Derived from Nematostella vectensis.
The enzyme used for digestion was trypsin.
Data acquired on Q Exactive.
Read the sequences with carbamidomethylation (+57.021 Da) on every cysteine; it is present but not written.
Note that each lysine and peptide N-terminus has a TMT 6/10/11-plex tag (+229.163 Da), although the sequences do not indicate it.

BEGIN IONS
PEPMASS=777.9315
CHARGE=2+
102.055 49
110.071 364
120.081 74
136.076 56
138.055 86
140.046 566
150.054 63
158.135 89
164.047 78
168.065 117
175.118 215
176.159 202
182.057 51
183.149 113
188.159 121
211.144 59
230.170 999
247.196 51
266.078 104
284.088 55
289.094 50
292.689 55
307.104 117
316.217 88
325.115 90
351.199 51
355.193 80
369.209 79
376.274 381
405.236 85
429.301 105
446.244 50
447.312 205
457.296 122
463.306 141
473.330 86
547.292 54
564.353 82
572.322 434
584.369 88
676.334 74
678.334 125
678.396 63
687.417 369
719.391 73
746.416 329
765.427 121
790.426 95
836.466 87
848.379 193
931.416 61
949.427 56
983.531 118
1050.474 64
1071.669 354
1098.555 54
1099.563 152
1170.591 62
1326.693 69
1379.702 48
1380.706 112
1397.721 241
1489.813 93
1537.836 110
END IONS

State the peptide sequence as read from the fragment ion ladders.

With m/z 777.9315 and charge 2+, the precursor has a neutral mass of 1553.848 Da.

From the C-terminus, the y series, with water plus one proton (19.018) as its origin:
y1 376.274: +357.256 = K(+229.16)
y2 463.306: +87.032 = S
y3 564.353: +101.047 = T
y4 678.396: +114.043 = N
y5 765.427: +87.031 = S
y6 836.466: +71.039 = A
y7 983.531: +147.065 = F
y8 1098.555: +115.024 = D
Spacing between the final y ion and MH+: 456.30 = a gap that fits A + R, or L/I + N, or Q + V, after taking off the terminal +229.16 (order open)

b series read N-terminus first; origin at a proton (1.007):
b2 457.296: +456.289 = a gap that fits A + R, or L/I + N, or Q + V, after taking off the terminal +229.16 (order open)
b3 572.322: +115.026 = D
b4 719.391: +147.069 = F
b5 790.426: +71.035 = A

That gives <456.289>DFASNTSK; these steps do not settle the rest.

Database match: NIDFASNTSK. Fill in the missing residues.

- [TMT6plex]-NI: calculated 456.290, observed 456.289
Peptide mass: 1553.846 Da (calculated).

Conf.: 99%
Peak annotations: 376.27 y(1); 463.31 y(2); 564.35 y(3); 678.40 y(4); 765.43 y(5); 836.47 y(6); 983.53 y(7); 1098.56 y(8); 457.30 b(2); 572.32 b(3); 719.39 b(4); 790.43 b(5); 316.22 a(1); 429.30 a(2); 120.08 F immonium; 230.17 whole tag